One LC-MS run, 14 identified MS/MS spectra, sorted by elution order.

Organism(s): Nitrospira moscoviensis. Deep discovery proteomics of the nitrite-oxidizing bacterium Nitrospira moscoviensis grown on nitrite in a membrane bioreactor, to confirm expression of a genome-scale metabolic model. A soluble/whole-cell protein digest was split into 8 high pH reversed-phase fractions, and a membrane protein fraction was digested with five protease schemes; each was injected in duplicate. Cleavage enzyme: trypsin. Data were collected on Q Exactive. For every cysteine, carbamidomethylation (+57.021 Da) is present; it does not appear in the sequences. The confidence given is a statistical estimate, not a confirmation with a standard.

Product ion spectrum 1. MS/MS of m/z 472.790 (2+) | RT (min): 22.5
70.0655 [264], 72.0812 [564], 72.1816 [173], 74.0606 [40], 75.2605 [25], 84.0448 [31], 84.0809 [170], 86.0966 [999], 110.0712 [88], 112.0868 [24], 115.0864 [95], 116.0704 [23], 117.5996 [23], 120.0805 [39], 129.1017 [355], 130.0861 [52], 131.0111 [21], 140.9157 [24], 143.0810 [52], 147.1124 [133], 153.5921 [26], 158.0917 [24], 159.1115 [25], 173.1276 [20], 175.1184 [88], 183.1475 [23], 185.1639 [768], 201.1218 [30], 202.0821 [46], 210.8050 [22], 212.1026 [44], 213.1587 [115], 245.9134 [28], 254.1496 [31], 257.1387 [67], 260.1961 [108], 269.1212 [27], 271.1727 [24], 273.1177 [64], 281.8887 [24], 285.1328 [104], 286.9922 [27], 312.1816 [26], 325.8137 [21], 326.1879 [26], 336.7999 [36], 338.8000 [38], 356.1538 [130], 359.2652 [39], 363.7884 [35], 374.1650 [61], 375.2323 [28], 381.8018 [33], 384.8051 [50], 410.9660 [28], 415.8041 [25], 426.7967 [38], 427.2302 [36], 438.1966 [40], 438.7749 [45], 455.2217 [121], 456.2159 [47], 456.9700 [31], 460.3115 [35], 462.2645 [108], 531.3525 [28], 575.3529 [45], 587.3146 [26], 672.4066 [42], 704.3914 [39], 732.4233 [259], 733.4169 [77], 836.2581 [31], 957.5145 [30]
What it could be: {"VISNATVIK": "high, 99%"}
What each peak is:
72.0812,imm(V)
74.0606,imm(T)
84.0809,imm(K-NH3)
86.0966,imm(L/I)
129.1017,y(1)-H2O
130.0861,y(1)-NH3
147.1124,y(1)
173.1276,int IS-CO
185.1639,a(2)
201.1218,int IS
202.0821,int SN
213.1587,b(2)
260.1961,y(2)
273.1177,int SNA
359.2652,y(3)
374.1650,int SNAT
460.3115,y(4)
531.3525,y(5)
732.4233,y(7)
Probable co-eluting peptide: AASTKPSTPLSVTR (3+), giving b(2) 143.0810, y(1) 175.1184, y(3) 375.2323, y(4) 462.2645, y(5) 575.3529, y(6) 672.4066

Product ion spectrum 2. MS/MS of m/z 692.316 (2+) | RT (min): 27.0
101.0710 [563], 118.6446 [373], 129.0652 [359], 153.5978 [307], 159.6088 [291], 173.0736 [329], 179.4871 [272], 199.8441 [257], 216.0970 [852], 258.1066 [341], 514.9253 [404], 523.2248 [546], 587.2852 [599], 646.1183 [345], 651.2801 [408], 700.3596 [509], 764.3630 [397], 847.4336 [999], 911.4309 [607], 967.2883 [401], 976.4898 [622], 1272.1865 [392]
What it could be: {"TNQEFLQSM[Oxidation]NR": "high, 99%"}
What each peak is:
101.0710,imm(Q)
216.0970,b(2)
523.2248,y(4)
587.2852,y(5)-CH4SO
651.2801,y(5)
764.3630,y(6)
847.4336,y(7)-CH4SO
911.4309,y(7)

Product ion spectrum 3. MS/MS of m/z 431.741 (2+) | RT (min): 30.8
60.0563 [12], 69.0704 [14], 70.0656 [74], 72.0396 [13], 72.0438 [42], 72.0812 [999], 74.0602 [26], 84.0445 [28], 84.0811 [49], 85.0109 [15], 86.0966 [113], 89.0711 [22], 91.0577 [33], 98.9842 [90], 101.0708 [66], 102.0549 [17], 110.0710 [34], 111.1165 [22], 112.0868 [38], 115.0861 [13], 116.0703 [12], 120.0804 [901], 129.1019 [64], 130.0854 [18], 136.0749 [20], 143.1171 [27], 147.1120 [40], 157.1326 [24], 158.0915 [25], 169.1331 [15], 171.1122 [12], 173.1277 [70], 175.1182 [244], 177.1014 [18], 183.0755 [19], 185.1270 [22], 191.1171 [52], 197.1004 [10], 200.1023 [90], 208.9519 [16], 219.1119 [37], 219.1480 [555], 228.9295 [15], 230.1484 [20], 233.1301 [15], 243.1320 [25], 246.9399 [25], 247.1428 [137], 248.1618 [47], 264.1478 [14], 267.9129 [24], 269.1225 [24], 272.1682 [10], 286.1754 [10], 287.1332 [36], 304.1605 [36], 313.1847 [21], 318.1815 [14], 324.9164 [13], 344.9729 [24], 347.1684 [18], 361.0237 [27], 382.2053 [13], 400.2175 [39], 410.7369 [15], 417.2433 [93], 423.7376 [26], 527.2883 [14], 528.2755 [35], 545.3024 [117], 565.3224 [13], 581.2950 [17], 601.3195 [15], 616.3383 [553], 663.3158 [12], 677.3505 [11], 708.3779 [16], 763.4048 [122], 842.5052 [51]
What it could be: {"VFAQLER": "high, 99%"}
What each peak is:
72.0812,imm(V)
84.0445,imm(E-H2O)
86.0966,imm(L/I)
101.0708,imm(Q)
102.0549,imm(E)
112.0868,imm(R-NH3)
120.0804,imm(F)
158.0915,y(1)-NH3
175.1182,y(1)
191.1171,int FA-CO
200.1023,int AQ
219.1119,int FA
219.1480,a(2)
243.1320,int LE
247.1428,b(2)
264.1478,y(4)-H2O^2
287.1332,y(2)-NH3
304.1605,y(2)
313.1847,int AQL
318.1815,b(3)
347.1684,int FAQ
382.2053,y(6)^2
400.2175,y(3)-NH3
417.2433,y(3)
527.2883,y(4)-H2O
528.2755,y(4)-NH3
545.3024,y(4)
616.3383,y(5)
763.4048,y(6)

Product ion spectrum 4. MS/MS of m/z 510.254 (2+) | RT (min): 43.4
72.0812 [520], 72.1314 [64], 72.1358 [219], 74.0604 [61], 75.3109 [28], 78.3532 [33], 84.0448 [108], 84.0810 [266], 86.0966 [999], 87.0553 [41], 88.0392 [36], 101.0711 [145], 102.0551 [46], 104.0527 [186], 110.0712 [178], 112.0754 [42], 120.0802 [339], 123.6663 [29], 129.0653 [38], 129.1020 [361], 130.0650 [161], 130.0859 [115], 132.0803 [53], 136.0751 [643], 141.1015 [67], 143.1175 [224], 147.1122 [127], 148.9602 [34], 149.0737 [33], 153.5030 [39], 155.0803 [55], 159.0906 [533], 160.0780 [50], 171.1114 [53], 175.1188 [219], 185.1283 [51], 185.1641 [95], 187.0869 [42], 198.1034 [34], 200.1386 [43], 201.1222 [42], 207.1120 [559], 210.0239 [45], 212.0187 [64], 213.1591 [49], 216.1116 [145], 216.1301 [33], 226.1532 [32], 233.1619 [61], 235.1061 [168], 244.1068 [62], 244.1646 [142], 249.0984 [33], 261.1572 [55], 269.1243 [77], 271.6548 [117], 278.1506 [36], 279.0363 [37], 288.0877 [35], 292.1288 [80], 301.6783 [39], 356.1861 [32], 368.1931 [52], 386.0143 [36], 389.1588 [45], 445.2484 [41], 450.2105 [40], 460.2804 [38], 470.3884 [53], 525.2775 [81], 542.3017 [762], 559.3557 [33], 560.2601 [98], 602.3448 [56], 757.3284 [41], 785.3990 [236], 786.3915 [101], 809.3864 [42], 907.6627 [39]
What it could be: {"AYGWPGNVR": "high, 99%"}
What each peak is:
72.0812,imm(V)
87.0553,imm(N)
136.0751,imm(Y)
159.0906,imm(W)
175.1188,y(1)
207.1120,a(2)
235.1061,b(2)
269.1243,int PGN
271.6548,y(5)^2
292.1288,b(3)
356.1861,y(6)-NH3^2
368.1931,int PGNV
445.2484,y(4)
525.2775,y(5)-NH3
542.3017,y(5)
785.3990,y(7)

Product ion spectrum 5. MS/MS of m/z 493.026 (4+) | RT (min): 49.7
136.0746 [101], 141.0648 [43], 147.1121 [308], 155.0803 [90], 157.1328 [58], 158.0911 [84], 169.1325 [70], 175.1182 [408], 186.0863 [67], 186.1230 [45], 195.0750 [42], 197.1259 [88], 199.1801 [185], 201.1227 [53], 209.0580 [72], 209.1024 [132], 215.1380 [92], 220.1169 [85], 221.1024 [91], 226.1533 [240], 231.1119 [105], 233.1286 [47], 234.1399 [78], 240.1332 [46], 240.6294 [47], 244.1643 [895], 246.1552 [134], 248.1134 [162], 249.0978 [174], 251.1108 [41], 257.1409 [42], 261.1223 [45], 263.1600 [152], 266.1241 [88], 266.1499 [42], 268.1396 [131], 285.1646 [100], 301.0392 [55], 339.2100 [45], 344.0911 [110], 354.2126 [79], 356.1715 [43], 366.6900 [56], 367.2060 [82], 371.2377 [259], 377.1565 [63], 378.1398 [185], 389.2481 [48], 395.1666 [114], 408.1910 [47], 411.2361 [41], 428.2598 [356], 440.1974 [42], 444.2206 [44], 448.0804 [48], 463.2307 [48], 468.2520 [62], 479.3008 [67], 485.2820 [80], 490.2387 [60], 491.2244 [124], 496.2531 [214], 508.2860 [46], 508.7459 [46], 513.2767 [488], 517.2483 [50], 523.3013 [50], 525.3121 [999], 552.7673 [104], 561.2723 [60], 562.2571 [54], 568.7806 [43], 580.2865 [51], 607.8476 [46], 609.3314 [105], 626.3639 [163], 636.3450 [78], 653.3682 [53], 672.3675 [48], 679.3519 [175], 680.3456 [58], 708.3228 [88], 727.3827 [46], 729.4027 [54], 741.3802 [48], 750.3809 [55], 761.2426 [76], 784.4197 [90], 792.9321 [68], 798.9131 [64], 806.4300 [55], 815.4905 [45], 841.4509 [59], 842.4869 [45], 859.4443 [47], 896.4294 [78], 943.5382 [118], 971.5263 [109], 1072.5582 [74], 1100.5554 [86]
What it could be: {"QRVELEEQARPYLIPK": "high, 99%"}
What each peak is:
136.0746,imm(Y)
147.1121,y(1)
226.1533,y(2)-H2O
244.1643,y(2)
257.1409,b(4)^2
268.1396,b(2)-NH3
285.1646,b(2)
367.2060,b(3)-NH3
479.3008,y(8)^2
485.2820,a(4)
496.2531,b(4)-NH3
513.2767,b(4)
607.8476,y(10)^2
609.3314,b(5)-NH3
626.3639,b(5)
672.3675,y(11)^2
741.3802,b(12)-H2O^2
750.3809,b(12)^2
784.4197,y(13)-H2O^2

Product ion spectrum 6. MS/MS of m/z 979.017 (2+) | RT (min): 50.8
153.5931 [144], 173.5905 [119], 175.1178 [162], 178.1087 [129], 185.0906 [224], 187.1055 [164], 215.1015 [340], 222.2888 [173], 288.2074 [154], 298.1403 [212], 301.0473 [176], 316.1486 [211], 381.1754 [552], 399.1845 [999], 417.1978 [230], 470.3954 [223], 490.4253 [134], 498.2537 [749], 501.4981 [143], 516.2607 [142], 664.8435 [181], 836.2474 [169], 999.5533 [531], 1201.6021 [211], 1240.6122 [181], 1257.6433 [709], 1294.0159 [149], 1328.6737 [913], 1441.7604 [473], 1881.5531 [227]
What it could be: {"DVTTVIAGNSPGKLETAQR": "fairly high, 90%"}
What each peak is:
175.1178,y(1)
185.0906,int SP
187.1055,a(2)
215.1015,b(2)
298.1403,b(3)-H2O
316.1486,b(3)
399.1845,b(4)-H2O
417.1978,b(4)
498.2537,b(5)-H2O
516.2607,b(5)
664.8435,y(13)^2
999.5533,y(9)
1240.6122,y(12)-NH3
1257.6433,y(12)
1328.6737,y(13)
1441.7604,y(14)

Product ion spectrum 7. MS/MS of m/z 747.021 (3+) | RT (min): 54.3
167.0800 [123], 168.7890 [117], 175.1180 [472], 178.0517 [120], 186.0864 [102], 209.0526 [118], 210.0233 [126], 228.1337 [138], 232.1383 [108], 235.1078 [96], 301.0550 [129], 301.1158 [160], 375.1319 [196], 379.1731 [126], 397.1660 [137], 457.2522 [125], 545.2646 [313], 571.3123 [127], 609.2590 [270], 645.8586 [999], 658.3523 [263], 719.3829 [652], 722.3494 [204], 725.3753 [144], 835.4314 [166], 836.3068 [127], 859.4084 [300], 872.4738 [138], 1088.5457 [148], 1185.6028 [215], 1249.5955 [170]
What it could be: {"ATKDSEAGVMPSETLLTEM[Oxidation]GR": "fairly high, 90%"}
What each peak is:
175.1180,y(1)
228.1337,int AGV
232.1383,y(2)
379.1731,y(3)
545.2646,y(5)-CH4SO
609.2590,y(5)
722.3494,y(6)
835.4314,y(7)
859.4084,b(9)
872.4738,y(8)-CH4SO
1088.5457,y(10)-CH4SO
1185.6028,y(11)-CH4SO
1249.5955,y(11)

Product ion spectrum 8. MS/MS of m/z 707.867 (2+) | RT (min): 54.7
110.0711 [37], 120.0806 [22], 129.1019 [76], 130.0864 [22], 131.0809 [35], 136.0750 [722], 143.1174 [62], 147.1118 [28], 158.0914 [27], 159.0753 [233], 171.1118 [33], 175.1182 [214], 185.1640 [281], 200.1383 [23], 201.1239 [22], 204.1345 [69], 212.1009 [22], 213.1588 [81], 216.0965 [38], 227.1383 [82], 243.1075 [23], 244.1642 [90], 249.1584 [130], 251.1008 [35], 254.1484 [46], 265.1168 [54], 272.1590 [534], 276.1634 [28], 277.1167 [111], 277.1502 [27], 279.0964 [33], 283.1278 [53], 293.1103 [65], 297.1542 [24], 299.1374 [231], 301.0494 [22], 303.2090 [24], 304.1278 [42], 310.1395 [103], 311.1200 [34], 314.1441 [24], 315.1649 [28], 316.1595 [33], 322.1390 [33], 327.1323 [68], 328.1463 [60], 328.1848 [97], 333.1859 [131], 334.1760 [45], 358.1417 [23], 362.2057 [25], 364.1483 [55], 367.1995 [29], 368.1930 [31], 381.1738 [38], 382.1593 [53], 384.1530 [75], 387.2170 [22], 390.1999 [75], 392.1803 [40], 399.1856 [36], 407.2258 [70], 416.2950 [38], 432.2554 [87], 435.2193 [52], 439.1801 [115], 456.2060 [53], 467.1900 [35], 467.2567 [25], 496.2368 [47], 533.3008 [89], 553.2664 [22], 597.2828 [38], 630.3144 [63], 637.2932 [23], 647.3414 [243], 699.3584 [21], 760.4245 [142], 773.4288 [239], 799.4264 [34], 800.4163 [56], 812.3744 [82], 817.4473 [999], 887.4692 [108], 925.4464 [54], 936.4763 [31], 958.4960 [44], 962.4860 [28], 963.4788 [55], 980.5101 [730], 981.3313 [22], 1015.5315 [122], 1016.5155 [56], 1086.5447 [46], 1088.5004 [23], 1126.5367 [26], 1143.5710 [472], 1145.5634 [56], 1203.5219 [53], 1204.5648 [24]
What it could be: {"TGIYYGLNTVGTR": "high, 99%"}
What each peak is:
131.0809,a(2)
136.0750,imm(Y)
143.1174,int GI-CO
158.0914,y(1)-NH3
159.0753,b(2)
171.1118,int GI
175.1182,y(1)
201.1239,int TV
216.0965,int NT
244.1642,a(3)
254.1484,b(3)-H2O
272.1590,b(3)
276.1634,y(2)
297.1542,int NTV-H2O
299.1374,int YY-CO
315.1649,int NTV
316.1595,y(3)-NH3
327.1323,int YY
333.1859,y(3)
334.1760,int GIY
384.1530,int YYG
407.2258,a(4)
432.2554,y(4)
435.2193,b(4)
533.3008,y(5)
630.3144,y(6)-NH3
637.2932,b(6)-H2O
647.3414,y(6)
699.3584,precursor-NH3^2
760.4245,y(7)
800.4163,y(8)-NH3
817.4473,y(8)
963.4788,y(9)-NH3
980.5101,y(9)
1126.5367,y(10)-NH3
1143.5710,y(10)
Probable co-eluting peptide: IVDYLSQTYEGK (2+), giving y(1) 147.1118, y(2) 204.1345, b(2) 213.1588, b(3) 328.1848, y(4) 496.2368, y(5) 597.2828, y(7) 812.3744

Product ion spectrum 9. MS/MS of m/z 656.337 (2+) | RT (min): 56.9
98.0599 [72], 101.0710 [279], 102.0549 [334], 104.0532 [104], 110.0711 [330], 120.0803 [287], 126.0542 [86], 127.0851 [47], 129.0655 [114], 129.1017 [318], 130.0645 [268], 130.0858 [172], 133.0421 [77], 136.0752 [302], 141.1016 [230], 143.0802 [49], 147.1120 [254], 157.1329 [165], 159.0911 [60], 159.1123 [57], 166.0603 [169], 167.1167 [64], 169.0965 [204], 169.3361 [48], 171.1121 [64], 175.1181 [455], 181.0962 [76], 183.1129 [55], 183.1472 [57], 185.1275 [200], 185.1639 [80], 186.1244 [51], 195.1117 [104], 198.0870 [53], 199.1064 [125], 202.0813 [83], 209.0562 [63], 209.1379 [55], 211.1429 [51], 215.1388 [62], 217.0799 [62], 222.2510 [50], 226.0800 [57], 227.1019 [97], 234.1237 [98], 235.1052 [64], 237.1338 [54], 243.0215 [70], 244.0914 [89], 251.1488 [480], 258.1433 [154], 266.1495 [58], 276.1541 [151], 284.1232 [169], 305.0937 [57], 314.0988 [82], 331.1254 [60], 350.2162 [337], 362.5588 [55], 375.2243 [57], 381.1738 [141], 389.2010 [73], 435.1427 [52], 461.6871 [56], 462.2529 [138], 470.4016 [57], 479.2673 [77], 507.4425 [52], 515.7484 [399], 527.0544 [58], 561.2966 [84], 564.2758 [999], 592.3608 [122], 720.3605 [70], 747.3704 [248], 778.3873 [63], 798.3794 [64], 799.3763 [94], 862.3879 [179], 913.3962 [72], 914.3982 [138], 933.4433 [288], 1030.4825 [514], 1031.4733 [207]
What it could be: {"IAPPADWTAVDR": "high, 99%"}
What each peak is:
157.1329,a(2)
159.0911,imm(W)
167.1167,b(2)-H2O
175.1181,y(1)
185.1275,b(2)
266.1495,int APP
284.1232,int PAD
381.1738,int PPAD
515.7484,y(9)^2
561.2966,y(5)
564.2758,y(10)^2
747.3704,y(6)
933.4433,y(8)
1030.4825,y(9)

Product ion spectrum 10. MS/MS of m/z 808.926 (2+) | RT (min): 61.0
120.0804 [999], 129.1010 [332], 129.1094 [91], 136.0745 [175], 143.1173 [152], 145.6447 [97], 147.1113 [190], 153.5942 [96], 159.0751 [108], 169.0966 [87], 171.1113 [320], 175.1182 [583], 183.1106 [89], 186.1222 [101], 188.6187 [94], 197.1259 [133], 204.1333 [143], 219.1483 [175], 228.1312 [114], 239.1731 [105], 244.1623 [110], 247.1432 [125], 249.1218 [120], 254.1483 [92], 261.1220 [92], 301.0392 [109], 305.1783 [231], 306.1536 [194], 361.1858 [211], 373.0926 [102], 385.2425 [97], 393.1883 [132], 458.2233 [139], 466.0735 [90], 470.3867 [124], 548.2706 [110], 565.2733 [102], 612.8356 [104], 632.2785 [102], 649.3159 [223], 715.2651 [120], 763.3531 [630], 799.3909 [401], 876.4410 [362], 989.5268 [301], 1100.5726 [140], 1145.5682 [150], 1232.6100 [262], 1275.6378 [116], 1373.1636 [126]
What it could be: {"LGLTDQLINTNETGK": "high, 99%"}
What each peak is:
129.1010,y(1)-H2O
143.1173,a(2)
147.1113,y(1)
171.1113,b(2)
186.1222,y(2)-H2O
204.1333,y(2)
305.1783,y(3)
385.2425,b(4)
458.2233,int LTDQ
548.2706,y(5)
632.2785,y(6)-NH3
649.3159,y(6)
763.3531,y(7)
876.4410,y(8)
989.5268,y(9)
1100.5726,y(10)-NH3
1232.6100,y(11)

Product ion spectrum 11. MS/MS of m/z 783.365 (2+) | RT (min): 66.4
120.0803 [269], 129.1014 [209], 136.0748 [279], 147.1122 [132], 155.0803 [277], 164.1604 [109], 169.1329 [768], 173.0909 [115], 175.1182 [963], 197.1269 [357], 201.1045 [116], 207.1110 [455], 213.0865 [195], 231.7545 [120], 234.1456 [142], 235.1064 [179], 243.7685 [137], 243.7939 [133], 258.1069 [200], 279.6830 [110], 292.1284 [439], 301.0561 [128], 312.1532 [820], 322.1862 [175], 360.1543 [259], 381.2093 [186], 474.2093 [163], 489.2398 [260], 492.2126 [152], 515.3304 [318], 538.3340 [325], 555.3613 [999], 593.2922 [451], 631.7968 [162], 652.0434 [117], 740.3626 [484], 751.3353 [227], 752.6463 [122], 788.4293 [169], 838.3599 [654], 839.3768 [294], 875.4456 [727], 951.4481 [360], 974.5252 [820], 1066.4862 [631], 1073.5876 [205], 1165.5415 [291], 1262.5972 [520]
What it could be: {"ATMPVDISFDQADR": "high, 99%"}
What each peak is:
120.0803,imm(F)
155.0803,b(2)-H2O
173.0909,b(2)
175.1182,y(1)
312.1532,int PVD
489.2398,y(4)
631.7968,y(11)^2
751.3353,y(6)
838.3599,y(7)
951.4481,y(8)
1066.4862,y(9)
1165.5415,y(10)
1262.5972,y(11)
Probable co-eluting peptide: SFGAEVVSSADLVQR (2+), giving b(2) 235.1064, b(3) 292.1284, y(4) 515.3304, y(9) 974.5252, y(10) 1073.5876

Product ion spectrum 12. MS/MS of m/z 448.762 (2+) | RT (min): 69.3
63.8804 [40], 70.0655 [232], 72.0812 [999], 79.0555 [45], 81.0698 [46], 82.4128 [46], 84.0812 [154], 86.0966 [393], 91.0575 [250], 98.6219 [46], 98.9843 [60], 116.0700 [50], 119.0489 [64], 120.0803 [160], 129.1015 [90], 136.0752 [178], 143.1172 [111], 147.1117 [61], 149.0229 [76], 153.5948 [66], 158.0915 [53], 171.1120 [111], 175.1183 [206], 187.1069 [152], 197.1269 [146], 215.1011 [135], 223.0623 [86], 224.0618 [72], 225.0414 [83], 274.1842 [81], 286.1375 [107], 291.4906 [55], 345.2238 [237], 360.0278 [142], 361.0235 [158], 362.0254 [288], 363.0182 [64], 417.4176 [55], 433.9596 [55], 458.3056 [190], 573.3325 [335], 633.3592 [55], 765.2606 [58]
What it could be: {"[Gln->pyro-Glu]-QIVDLAVR": "high, 99%"}
What each peak is:
72.0812,imm(V)
86.0966,imm(L/I)
143.1172,int AV-CO
158.0915,y(1)-NH3
171.1120,int AV
175.1183,y(1)
187.1069,int VD-CO
197.1269,a(2)
215.1011,int VD
274.1842,y(2)
345.2238,y(3)
458.3056,y(4)
573.3325,y(5)

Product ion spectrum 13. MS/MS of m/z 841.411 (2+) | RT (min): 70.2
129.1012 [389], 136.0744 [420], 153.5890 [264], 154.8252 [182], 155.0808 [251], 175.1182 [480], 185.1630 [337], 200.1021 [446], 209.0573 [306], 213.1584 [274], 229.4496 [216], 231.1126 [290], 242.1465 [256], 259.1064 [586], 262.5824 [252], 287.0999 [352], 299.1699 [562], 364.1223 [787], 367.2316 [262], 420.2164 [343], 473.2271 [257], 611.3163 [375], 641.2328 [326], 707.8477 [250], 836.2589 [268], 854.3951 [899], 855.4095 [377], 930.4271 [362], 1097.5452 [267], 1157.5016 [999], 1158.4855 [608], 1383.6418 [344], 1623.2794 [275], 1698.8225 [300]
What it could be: {"QAVLLGMDGVYDTSGR": "fairly high, 90%"}
What each peak is:
136.0744,imm(Y)
175.1182,y(1)
200.1021,b(2)
299.1699,b(3)
420.2164,y(4)
854.3951,y(8)
1383.6418,y(13)

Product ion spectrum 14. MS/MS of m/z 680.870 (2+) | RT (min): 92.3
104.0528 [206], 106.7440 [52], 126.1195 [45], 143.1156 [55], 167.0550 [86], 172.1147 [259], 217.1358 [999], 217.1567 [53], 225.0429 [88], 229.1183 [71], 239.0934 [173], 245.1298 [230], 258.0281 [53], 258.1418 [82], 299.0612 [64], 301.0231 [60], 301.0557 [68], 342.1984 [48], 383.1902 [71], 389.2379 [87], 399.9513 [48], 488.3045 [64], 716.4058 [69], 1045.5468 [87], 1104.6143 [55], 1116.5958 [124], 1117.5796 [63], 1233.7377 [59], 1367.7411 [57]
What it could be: {"MIADTIVEVLEK": "fairly high, 90%"}
What each peak is:
104.0528,imm(M)
217.1358,a(2)
229.1183,int VE
245.1298,b(2)
258.1418,y(2)-H2O
342.1984,int IVE
389.2379,y(3)
488.3045,y(4)
716.4058,y(6)
1116.5958,y(10)